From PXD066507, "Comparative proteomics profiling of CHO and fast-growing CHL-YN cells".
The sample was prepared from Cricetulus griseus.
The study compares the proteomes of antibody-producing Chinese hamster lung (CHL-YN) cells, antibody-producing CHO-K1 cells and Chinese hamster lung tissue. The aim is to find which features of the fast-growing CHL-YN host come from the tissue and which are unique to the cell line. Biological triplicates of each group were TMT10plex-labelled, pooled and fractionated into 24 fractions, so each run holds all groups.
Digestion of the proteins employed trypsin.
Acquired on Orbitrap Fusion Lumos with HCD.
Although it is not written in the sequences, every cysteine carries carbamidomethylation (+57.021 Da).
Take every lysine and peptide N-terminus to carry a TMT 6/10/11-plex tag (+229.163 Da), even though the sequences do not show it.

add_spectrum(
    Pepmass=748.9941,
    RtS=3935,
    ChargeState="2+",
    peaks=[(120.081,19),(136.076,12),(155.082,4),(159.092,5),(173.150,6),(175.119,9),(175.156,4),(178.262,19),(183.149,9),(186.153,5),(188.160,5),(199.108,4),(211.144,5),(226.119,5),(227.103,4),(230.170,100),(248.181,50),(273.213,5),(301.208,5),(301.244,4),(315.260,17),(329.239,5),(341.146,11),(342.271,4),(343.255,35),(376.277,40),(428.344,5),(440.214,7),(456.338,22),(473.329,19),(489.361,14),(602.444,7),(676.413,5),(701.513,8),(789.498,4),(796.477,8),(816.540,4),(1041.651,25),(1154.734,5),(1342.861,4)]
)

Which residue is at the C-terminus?
Lysine, symbol K.

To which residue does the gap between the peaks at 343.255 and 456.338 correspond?
A residue mass of 113.084, that of leucine or isoleucine (L/I), matches the observed gap of 113.083.

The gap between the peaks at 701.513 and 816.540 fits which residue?
The peaks are 115.027 apart, matching aspartate (D) with residue mass 115.027.

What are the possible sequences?
IIPQDVILK (confidence 0.99)

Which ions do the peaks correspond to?
230.170 is tag ion, 315.260 is a1, 341.146 is int(PQD), 343.255 is b1, 376.277 is y1, 428.344 is a2, 440.214 is int(PQDV), 456.338 is b2, 489.361 is y2, 602.444 is y3, 701.513 is y4, 796.477 is b5, 816.540 is y5, 1041.651 is y7, 1154.734 is y8